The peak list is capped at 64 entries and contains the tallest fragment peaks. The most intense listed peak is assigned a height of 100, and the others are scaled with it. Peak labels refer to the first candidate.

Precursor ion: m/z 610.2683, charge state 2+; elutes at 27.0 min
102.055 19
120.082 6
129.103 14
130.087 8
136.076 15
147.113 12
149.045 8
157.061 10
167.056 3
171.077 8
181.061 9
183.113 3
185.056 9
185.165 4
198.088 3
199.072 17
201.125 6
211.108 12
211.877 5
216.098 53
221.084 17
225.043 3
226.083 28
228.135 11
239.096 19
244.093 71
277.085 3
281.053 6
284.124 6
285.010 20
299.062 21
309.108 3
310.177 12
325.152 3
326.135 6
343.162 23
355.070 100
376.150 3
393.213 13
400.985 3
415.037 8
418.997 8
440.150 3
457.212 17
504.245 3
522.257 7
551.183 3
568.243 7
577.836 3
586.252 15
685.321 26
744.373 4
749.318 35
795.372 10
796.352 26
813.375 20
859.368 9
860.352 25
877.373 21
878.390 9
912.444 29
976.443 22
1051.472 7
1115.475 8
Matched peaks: y1 +K at 147.11, y2 +Y at 310.18, y3 +M[Oxidation] at 457.21, y4 +E at 586.25, y5 +Y at 749.32, y6 +Q at 877.37, y7 +V at 976.44, b2 +NE at 244.09, b3 +V at 343.16, y1-18 at 129.10, y1-17 at 130.09, y3-64 at 393.21, y4-64 at 522.26, y4-18 at 568.24, y5-64 at 685.32, y6-64 at 813.38, y6-18 at 859.37, y6-17 at 860.35, y7-64 at 912.44, b2-18 at 226.08, b3-18 at 325.15, b3-17 at 326.14, a2 at 216.10, internal VQ at 228.14, internal EM[Oxidation] at 277.09, internal YEM[Oxidation] at 440.15, imm. E at 102.06, imm. Y at 136.08
Candidate: NEVQYEM[Oxidation]YK
Confidence: 0.99
Modified residues: oxidation on M7 | Formula: C53H78N12O19S | Precursor mass error: -0.5 ppm | Backbone bonds with an ion: 7 of 8 | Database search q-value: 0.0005 | Organism: Clostridioides difficile | Measured neutral mass: 1218.522 Da

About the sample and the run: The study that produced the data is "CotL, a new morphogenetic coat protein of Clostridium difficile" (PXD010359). Organism of origin: Clostridioides difficile 630. The sample: strain: 630; material: spores; extract: total spore proteins, urea 8 M. For digestion, trypsin was used. Spectra were acquired by HCD fragmentation; the instrument was Q Exactive HF.